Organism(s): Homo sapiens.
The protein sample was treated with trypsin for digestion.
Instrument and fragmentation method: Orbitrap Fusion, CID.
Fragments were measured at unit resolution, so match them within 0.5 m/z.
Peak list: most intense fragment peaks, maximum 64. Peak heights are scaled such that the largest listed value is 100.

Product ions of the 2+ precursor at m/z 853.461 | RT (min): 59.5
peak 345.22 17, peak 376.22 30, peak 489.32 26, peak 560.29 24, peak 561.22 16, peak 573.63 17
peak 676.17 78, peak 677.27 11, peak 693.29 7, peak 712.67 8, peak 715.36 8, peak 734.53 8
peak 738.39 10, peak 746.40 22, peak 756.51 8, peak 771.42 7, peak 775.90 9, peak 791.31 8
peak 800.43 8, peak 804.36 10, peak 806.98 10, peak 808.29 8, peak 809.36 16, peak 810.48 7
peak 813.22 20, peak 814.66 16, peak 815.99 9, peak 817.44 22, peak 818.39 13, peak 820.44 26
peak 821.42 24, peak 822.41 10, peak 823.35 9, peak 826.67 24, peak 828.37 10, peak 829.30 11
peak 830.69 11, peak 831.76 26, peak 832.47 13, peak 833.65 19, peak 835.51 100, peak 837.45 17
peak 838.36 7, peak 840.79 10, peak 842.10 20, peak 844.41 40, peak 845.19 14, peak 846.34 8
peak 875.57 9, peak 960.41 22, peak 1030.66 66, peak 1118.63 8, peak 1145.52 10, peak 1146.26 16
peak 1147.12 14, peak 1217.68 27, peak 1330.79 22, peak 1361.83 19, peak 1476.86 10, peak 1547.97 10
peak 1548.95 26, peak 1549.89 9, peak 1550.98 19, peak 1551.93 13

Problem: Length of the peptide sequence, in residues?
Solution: 10 residues in total.

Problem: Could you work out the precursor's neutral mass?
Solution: Neutral mass: 1704.907 Da; formula: (m/z − 1.00728) × 2.

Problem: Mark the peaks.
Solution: b1 at 345.22 | y1 at 376.22 | y2 at 489.32 | y3 at 560.29 | y7(2+) or b7(2+) at 573.63 | b4 at 676.17 | b4 isotope at 677.27 | y4 at 746.40 | b5-H2O at 828.37 | b5-NH3 at 829.30 | p-H2O(2+) at 844.41 | b6 at 960.41 | y6 at 1030.66 | a7 at 1118.63 | y7 at 1145.52 | b8 at 1217.68 | b9 at 1330.79 | y9 at 1361.83

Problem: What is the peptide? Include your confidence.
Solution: [+229.1629]-DSEDK[+42.0106]NWALK[+229.1629]
Probability correct: 0.99

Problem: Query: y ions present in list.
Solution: y1, y2, y3, y4, y6, y7 and y9.

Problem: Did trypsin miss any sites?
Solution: It has none.